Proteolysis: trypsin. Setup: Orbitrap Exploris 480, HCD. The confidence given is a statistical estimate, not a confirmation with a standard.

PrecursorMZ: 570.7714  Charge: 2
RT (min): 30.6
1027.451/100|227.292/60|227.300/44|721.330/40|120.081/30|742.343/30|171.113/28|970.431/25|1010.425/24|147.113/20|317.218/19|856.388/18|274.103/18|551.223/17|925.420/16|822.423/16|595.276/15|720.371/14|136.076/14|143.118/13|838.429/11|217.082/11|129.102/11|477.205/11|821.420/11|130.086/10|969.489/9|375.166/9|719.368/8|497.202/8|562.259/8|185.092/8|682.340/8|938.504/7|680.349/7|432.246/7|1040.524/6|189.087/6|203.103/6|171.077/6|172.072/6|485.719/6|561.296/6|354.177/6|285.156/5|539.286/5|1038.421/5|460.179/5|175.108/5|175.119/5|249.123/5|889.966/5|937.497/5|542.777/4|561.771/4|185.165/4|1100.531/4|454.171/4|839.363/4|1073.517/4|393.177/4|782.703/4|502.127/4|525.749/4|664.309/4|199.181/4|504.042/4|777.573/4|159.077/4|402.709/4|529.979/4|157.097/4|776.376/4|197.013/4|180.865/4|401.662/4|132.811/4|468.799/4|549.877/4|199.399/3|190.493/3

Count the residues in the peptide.
Length: 10 residues.

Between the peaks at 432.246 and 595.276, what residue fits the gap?
Taking the difference yields 163.030, in agreement with methionine (M) with dioxidation, residue mass 163.030.

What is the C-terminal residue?
Residue: lysine (K).

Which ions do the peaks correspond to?
147.113 = y1 +K, 317.218 = y3 +GL, 432.246 = y4 +D, 595.276 = y5 +M[Dioxidation], 742.343 = y6 +F, 856.388 = y7 +N, 970.431 = y8 +N, 485.719 = y8++, 1027.451 = y9 +G, 171.113 = b2 +IG, 285.156 = b3 +N, 129.102 = y1-H2O, 130.086 = y1-NH3, 839.363 = y7-NH3, 477.205 = y8-NH3++, 1010.425 = y9-NH3, 143.118 = a2, 561.771 = p-H2O++, 562.259 = p-NH3++, 172.072 = internal-GN, 120.081 = immonium F

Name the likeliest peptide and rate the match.
  IGNNFM[Dioxidation]DGLK, probability 90%

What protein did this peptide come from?
Calponin-1 (CNN1, P51911), residues 46 to 55.

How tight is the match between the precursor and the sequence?
We calculate m/z 570.7713, so the error is +0.1 ppm.

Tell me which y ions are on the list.
y1, y3, y4, y5, y6, y7, y8 and y9.